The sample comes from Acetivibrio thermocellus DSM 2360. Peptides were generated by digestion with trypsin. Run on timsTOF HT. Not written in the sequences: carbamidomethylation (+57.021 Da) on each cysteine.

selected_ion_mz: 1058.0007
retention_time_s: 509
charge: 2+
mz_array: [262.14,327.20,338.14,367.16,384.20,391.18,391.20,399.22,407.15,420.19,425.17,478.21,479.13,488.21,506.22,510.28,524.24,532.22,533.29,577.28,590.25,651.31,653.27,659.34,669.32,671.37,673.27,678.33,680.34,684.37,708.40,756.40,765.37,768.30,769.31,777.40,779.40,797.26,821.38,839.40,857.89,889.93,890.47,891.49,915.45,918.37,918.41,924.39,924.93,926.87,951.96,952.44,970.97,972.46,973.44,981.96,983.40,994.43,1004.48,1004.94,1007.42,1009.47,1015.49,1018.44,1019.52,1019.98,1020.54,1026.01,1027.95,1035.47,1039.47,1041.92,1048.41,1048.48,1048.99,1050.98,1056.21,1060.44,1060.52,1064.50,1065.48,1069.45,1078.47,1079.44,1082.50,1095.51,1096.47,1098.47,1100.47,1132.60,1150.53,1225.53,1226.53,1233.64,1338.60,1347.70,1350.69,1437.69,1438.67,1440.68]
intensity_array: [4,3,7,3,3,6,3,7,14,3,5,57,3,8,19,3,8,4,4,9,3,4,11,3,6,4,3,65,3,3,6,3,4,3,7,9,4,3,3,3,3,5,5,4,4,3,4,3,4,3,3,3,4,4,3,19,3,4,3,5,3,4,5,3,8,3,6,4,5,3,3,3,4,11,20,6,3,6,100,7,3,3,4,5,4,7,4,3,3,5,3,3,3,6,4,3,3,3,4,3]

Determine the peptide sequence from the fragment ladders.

The precursor at m/z 1058.0007, charge 2+, has a neutral mass of 2113.987 Da.

y fragments, read from the C-terminus, starting with one water and one proton (19.018):
y2 262.14: +243.12 = a gap that fits D + K, or R + S (order open)
y3 391.18: +129.04 = E
y4 478.21: +87.03 = S
y5 577.28: +99.07 = V
y6 678.33: +101.05 = T
y7 777.40: +99.07 = V
y8 890.47: +113.07 = L/I
y9 1019.52: +129.05 = E
y10 1132.60: +113.08 = L/I
y11 1233.64: +101.04 = T
y12 1347.70: +114.06 = N
Delta (MH+ - last y): 767.29 = a gap, left open

The b series goes from the N-terminus, and its starting value is a proton (1.007):
b ion 338.14: +337.13 = a gap, left open
b ion 425.17: +87.03 = S
b ion 524.24: +99.07 = V
b ion 653.27: +129.03 = E
b ion 768.30: +115.03 = D
b ion 983.40: +215.10 = a gap that fits N + T, or Q + S (order open)
b ion 1096.47: +113.07 = L/I
b ion 1225.53: +129.06 = E
b ion 1338.60: +113.07 = L/I
b ion 1437.69: +99.09 = V

That gives <gap 337.13>SVEDNTLELVTVSE<gap 243.12>; these steps do not settle the rest. Each L may be isoleucine.

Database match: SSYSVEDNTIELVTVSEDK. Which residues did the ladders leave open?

SSY accounts for the 337.13 gap (calc. 337.127).
DK accounts for the 243.12 gap (calc. 243.122).
Peptide mass: 2113.990 Da (calculated).

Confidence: firm
Interpreted peaks: 678.33 (y6), 478.21 (y4), 1048.99 (prec-18^2), 506.22 (b5-18), 407.15 (b4-18), 653.27 (b6), 777.40 (y7), 577.28 (y5), 1019.52 (y9), 524.24 (b5), 338.14 (b3), 391.18 (y3), 1233.64 (y11), 1132.60 (y10), 425.17 (b4), 1079.44 (b10-17), 890.47 (y8), 262.14 (y2), 1096.47 (b10), 1338.60 (b12), 1078.47 (b10-18), 970.97 (y17^2), 768.30 (b7), 1226.53 (b11 13C), 1437.69 (b13), 983.40 (b9), 1225.53 (b11), 1347.70 (y12)